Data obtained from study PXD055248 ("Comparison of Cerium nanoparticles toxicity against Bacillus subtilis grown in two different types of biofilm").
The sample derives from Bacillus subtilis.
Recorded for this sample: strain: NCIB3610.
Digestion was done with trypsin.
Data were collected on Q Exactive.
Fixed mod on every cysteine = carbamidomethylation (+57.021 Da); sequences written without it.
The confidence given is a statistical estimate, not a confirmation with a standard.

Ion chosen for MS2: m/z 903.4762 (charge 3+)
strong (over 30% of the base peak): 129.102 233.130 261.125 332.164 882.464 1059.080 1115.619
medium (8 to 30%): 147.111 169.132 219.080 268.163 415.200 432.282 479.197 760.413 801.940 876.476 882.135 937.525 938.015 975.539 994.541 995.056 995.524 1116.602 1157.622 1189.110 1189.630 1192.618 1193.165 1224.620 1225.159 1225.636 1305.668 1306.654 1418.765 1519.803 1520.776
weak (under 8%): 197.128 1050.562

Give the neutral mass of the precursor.
Taking the proton mass 1.00728 off the m/z and then multiplying by 3 gives 2707.407 Da.

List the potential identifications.
M(ox)LAM(ox)LENAGLITLDSKVETVDATLK (0.99)

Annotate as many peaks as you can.
a2 at 233.130; b2 at 261.125; b3 at 332.164; y20^2 at 1059.080; y21^2 at 1115.619; p-64^3 iso1 at 882.464; y1-18 at 129.102; y14 at 1519.803; b4 at 479.197; y8 at 876.476; y12 at 1305.668; y22^2 at 1189.110; y19^2 at 994.541; y9 at 975.539; y4 at 432.282; p-64^3 at 882.135; y13 at 1418.765; y14^2 at 760.413; b3-64 at 268.163; b4-64 at 415.200; internal AM(ox) at 219.080; y18^2 at 937.525; y1 at 147.111; b2-64 at 197.128; y20-17^2 at 1050.562

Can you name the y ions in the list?
y1, y4, y8, y9, y12, y13, y14, y18, y19, y20, y21 and y22.

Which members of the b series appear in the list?
b2, b3 and b4.